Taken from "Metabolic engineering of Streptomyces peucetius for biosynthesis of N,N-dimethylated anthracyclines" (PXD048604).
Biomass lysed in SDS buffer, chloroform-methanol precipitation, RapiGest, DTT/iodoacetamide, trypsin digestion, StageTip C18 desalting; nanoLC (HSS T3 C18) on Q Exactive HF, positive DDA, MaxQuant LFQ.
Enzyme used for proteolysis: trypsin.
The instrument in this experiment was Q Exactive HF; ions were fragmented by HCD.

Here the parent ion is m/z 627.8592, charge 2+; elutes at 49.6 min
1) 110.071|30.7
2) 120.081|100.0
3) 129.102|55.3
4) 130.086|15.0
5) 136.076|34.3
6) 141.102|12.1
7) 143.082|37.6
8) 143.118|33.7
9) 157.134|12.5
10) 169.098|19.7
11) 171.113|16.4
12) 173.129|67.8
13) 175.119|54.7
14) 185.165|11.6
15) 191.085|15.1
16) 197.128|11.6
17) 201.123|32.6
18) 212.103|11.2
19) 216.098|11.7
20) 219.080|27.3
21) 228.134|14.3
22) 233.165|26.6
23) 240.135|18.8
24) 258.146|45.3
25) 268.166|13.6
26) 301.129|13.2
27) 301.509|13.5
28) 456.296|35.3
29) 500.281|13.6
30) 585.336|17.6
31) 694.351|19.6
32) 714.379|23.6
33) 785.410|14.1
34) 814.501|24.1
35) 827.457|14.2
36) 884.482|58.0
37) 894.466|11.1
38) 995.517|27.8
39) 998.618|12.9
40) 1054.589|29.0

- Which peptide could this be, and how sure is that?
  SIGLGLEEPLAR (prob. 99%)

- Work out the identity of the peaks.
  173.13	a2
175.12	y1
201.12	b2
228.13	internal GLG
240.14	b3-H2O
258.15	b3
456.30	y4
585.34	y5
714.38	y6
827.46	y7
884.48	y8
1054.59	y10